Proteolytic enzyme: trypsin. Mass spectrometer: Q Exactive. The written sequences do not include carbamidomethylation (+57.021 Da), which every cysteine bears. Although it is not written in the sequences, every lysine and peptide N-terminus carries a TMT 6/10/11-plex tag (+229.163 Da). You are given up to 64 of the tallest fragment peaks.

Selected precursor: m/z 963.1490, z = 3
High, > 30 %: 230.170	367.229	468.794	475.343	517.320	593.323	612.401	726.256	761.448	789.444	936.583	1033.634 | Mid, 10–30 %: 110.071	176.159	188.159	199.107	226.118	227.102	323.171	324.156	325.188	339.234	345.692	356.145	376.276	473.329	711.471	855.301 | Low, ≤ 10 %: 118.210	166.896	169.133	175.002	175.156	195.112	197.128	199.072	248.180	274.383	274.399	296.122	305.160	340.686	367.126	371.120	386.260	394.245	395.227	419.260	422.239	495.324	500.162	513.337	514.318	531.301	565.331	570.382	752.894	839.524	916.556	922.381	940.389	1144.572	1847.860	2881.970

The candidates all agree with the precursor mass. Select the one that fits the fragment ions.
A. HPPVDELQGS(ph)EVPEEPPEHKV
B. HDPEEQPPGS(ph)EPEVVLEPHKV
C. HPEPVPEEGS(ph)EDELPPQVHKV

C - HPEPVPEEGS(ph)EDELPPQVHKV.

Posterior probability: 0.99
Labelled peaks:
  110.071 immonium H
  169.133 internal-PV-CO
  195.112 internal-PP
  197.128 internal-PV
  199.107 internal-PE-CO
  226.118 internal-PQ
  227.102 internal-PE
  230.170 intact tag
  323.171 internal-PPQ
  324.156 internal-PEP
  325.188 internal-PQV
  339.234 a1+
  345.692 b4++
  356.145 internal-PEE
  367.229 b1+
  395.227 b5++
  422.239 internal-PPQV
  468.794 y6++
  475.343 y2+
  495.324 internal-HK
  517.320 y7++
  565.331 a3+
  593.323 b3+
  612.401 y3+
  711.471 y4+
  761.448 a5+
  789.444 b5+
  839.524 y5+
  916.556 internal-PPQVHK
  936.583 y6+
  1033.634 y7+
  1144.572 b8+